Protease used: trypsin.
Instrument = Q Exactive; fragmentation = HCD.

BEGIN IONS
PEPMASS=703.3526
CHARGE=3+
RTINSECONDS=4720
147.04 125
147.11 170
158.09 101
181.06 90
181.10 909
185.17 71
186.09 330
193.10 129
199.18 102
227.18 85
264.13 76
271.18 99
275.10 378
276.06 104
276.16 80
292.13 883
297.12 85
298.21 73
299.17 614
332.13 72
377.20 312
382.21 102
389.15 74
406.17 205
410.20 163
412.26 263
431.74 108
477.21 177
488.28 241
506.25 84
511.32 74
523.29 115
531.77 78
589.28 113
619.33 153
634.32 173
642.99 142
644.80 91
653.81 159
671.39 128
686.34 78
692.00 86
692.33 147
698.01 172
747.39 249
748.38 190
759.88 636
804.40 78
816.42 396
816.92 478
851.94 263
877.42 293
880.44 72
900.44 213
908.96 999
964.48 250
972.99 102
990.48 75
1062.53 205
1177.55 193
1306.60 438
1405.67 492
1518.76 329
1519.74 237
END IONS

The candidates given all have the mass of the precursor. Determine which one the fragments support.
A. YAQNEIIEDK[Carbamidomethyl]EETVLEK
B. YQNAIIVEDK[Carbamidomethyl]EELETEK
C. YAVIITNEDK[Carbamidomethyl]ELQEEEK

Best fit: B
b and y ions matched: 5 for A, 23 for B and 3 for C.

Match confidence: 90%
What each peak is: 147.11 y1; 276.16 y2; 377.20 y3; 506.25 y4; 619.33 y5; 748.38 y6; 877.42 y7; 1062.53 y8; 531.77 y8(2+); 1177.55 y9; 589.28 y9(2+); 1306.60 y10; 653.81 y10(2+); 1405.67 y11; 1518.76 y12; 759.88 y12(2+); 816.42 y13(2+); 851.94 y14(2+); 908.96 y15(2+); 972.99 y16(2+); 292.13 b2; 406.17 b3; 477.21 b4; 644.80 y10-H2O(2+); 900.44 y15-NH3(2+); 964.48 y16-NH3(2+); 275.10 b2-NH3; 389.15 b3-NH3; 686.34 b6-NH3; 264.13 a2; 158.09 NA-CO internal; 186.09 NA internal; 199.18 II-CO internal; 227.18 II internal; 298.21 AII internal; 299.17 NAI internal; 412.26 NAII internal; 816.92 y13(2+) isotope